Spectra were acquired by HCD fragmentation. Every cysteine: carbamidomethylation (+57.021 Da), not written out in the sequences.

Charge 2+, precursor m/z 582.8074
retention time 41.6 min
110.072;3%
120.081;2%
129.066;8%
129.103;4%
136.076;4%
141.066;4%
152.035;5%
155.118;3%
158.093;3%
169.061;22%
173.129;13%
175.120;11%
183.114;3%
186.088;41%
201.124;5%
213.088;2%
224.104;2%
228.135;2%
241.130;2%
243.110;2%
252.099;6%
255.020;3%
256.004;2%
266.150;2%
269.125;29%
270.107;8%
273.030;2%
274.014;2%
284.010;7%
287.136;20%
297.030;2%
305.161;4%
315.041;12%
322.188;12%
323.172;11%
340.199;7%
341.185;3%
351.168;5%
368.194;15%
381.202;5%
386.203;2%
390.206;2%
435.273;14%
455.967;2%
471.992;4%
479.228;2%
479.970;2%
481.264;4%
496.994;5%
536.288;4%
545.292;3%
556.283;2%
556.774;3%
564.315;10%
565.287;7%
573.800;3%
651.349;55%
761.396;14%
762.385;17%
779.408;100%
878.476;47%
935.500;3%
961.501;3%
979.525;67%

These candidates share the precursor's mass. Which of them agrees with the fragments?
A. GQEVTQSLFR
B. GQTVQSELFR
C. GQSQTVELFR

Option: B; peptide: GQTVQSELFR. The matched b and y ions number 5 for A, 12 for B and 6 for C.

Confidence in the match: 0.99
Peak labels:
779.41 → y6
979.53 → y8
651.35 → y5
878.48 → y7
186.09 → b2
269.13 → b3-H2O
169.06 → b2-NH3
287.14 → b3
762.39 → y6-NH3
368.19 → b4-H2O
761.40 → y6-H2O
435.27 → y3
173.13 → internal TV-CO
322.19 → y2
175.12 → y1
564.32 → y4
270.11 → b3-NH3
201.12 → internal TV
381.20 → y6-H2O^2+
305.16 → y2-NH3
481.26 → y8-H2O^2+
183.11 → internal TV-H2O
545.29 → y9-H2O^2+
158.09 → a2
573.80 → precursor-H2O^2+
120.08 → Imm-F
390.21 → y6^2+
386.20 → b4
228.14 → internal VQ